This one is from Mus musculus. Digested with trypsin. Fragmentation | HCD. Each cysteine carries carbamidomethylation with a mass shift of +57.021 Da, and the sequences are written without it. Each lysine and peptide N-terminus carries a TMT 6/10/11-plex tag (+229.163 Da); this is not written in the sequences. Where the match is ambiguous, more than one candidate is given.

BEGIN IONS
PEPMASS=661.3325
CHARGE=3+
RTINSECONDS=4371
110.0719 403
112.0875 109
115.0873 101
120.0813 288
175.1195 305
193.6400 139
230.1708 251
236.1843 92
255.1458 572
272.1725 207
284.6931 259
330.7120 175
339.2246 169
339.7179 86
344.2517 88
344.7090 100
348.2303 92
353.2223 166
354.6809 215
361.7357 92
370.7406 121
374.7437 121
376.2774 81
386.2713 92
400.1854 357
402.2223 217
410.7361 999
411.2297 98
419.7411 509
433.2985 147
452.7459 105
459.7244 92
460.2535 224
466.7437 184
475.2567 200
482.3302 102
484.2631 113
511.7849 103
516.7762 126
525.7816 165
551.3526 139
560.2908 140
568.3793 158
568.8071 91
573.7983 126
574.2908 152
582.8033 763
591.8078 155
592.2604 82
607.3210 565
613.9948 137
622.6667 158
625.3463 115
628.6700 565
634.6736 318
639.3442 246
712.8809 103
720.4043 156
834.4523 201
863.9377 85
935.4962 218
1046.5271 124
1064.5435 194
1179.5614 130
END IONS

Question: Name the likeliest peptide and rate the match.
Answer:
1. RLS(ph)HDETNIFSTPR (prob. 99%)

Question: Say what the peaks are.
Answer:
- y1, 175.1195
- y2, 272.1725
- y4, 460.2535
- y5, 607.3210
- y6, 720.4043
- y7, 834.4523
- y8, 935.4962
- y9, 1064.5435
- y10, 1179.5614
- b1, 386.2713
- b1++, 193.6400
- b5++, 459.7244
- y2-NH3, 255.1458
- y9-H2O, 1046.5271
- b2-NH3, 482.3302
- b3-H3PO4, 568.3793
- b3-H3PO4++, 284.6931
- b4-H3PO4++, 353.2223
- b5-H3PO4++, 410.7361
- b6-H3PO4++, 475.2567
- b7-H3PO4++, 525.7816
- b8-H3PO4++, 582.8033
- b9-H3PO4++, 639.3442
- b10-H3PO4++, 712.8809
- precursor-H3PO4+++, 628.6700
- imm. H, 110.0719
- imm. R-NH3, 112.0875
- imm. F, 120.0813
- intact tag, 230.1708

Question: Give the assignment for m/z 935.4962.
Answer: The ion y8 gives the peak at m/z 935.4962; it corresponds to the last 8 residues (TNIFSTPR), charge 1+.